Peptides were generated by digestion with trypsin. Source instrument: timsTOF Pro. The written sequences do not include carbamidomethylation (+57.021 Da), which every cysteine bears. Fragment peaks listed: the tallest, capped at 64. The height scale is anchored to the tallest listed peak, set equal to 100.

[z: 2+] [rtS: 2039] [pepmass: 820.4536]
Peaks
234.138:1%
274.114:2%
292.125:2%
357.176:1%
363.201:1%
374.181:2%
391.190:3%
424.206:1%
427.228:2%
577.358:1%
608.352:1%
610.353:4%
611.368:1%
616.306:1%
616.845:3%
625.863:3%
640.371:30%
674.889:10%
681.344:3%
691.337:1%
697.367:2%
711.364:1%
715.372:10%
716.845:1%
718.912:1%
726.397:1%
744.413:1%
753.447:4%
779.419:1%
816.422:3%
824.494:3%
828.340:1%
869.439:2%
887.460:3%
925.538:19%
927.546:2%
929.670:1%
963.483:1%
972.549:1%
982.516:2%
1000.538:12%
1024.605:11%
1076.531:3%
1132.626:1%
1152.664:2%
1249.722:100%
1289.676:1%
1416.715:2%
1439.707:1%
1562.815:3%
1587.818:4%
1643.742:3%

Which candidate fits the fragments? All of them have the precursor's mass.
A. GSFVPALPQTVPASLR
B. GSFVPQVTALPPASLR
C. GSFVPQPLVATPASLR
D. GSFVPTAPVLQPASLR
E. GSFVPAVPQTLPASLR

Option B: GSFVPQVTALPPASLR. The counts of b and y ions that match are 5 for A, 15 for B, 8 for C, 5 for D and 5 for E.

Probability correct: 99%
Explained peaks: b3-H2O 274.114 | b3 292.125 | a4 363.201 | b4 391.190 | int(PQVTAL) 610.353 | b6 616.306 | y12-NH3^2 616.845 | y6 640.371 | y13^2 674.889 | b7-H2O 697.367 | b7 715.372 | y7 753.447 | b8 816.422 | y8 824.494 | b9-H2O 869.439 | b9 887.460 | y9 925.538 | a10 972.549 | b10-H2O 982.516 | b10 1000.538 | y10 1024.605 | y11 1152.664 | y12 1249.722